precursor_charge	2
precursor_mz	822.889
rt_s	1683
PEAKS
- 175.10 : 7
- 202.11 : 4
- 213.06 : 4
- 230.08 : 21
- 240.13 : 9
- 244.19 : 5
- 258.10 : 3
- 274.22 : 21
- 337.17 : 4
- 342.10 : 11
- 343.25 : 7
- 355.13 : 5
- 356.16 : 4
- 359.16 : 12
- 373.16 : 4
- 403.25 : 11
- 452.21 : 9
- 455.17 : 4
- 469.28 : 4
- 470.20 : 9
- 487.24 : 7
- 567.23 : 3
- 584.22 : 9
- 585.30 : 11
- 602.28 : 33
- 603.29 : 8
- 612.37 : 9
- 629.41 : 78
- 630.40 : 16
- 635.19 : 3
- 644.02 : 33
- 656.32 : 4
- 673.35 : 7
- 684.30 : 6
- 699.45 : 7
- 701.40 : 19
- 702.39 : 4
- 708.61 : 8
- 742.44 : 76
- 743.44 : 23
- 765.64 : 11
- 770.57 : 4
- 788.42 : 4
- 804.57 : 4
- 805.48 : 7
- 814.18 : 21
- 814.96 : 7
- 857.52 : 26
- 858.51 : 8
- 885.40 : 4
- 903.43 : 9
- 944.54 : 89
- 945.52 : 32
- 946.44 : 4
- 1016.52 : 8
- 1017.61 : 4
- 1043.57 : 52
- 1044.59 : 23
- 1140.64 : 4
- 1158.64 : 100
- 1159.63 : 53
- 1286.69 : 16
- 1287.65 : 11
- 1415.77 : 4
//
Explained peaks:
175.10 y1 +R
274.22 y2 +V
403.25 y3 +E
629.41 y5 +PE
742.44 y6 +I
857.52 y7 +D
944.54 y8 +S
1043.57 y9 +V
1158.64 y10 +D
1286.69 y11 +K
644.02 y11(2+)
1415.77 y12 +E
708.61 y12(2+)
765.64 y13(2+) +N
230.08 b2 +DN
359.16 b3 +E
487.24 b4 +K
602.28 b5 +D
701.40 b6 +V
788.42 b7 +S
903.43 b8 +D
452.21 b8(2+)
1016.52 b9 +I
612.37 y5-NH3
1140.64 y10-H2O
699.45 y12-H2O(2+)
213.06 b2-NH3
342.10 b3-NH3
469.28 b4-H2O
470.20 b4-NH3
584.22 b5-H2O
585.30 b5-NH3
684.30 b6-NH3
885.40 b8-H2O
202.11 a2
673.35 a6
814.18 p-H2O(2+)
603.29 b5 isotope
630.40 y5 isotope
702.39 b6 isotope
743.44 y6 isotope
858.51 y7 isotope
945.52 y8 isotope
1017.61 b9 isotope
1044.59 y9 isotope
1159.63 y10 isotope
1287.65 y11 isotope
Sequences that fit: {"DNEKDVSDIPEEVR": "almost certain, 99%"}
Modified residues: none | Molecular formula: C67H109N19O29 | Theoretical neutral mass: 1643.7639 Da | Order not fixed by the main ion series: P10-E11

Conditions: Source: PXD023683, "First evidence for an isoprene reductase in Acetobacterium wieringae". The sample: organism: enrichment culture (Acetobacterium wieringae and Comamonas sp.); material: cells; medium: H2/bicarbonate minimal medium; treatment: no isoprene; time: 10 days. The protease used was trypsin. The instrument was Orbitrap Fusion Lumos, and the fragmentation method was HCD. Fragment m/z values are accurate only to about 0.5.